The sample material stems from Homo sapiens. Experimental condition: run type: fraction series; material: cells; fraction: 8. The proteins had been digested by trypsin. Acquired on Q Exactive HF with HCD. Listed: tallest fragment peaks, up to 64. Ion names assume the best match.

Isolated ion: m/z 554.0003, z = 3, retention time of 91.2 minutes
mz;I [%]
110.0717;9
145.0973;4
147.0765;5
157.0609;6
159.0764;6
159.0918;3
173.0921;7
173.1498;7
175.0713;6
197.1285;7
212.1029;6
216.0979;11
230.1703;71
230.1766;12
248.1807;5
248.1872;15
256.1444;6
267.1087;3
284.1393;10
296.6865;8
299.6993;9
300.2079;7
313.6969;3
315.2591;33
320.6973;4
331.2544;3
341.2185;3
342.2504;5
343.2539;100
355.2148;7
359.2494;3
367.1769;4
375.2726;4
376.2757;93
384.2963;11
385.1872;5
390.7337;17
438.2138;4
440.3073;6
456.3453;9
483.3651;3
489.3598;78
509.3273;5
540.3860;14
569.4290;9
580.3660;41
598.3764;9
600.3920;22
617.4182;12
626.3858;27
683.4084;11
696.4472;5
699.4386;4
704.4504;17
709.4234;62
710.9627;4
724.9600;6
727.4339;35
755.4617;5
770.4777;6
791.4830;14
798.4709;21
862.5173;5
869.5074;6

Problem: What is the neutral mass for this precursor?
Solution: Mass (neutral) 1658.979 Da, computed as (m/z − 1.00728) × 3.

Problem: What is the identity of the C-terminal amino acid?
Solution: That is lysine (K).

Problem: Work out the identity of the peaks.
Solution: b(1) 343.2539, y(1) 376.2757, y(2) 489.3598, intact tag 230.1703, b(4)-H2O 709.4234, b(4) 727.4339, a(1) 315.2591, b(3) 626.3858, y(3)-NH3 600.3920, b(5) 798.4709, y(4) 704.4504, y(5) 791.4830, y(3) 617.4182, SQ internal 216.0979, PW internal 284.1393, TA internal 173.0921, b(6) 869.5074, SS internal 175.0713, b(2) 440.3073, AS internal 159.0764, SS-H2O internal 157.0609, PW-CO internal 256.1444, a(5) 770.4777, PWT internal 385.1872, SS-CO internal 147.0765, y(6) 862.5173, PWT-H2O internal 367.1769, a(4) 699.4386, TA-CO internal 145.0973, immonium W 159.0918, y(1)-NH3 359.2494

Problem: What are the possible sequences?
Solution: [TMT6plex]-IPWTAASSQLK[TMT6plex]
P(correct): 0.99

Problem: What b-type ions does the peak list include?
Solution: b1, b2, b3, b4, b5 and b6.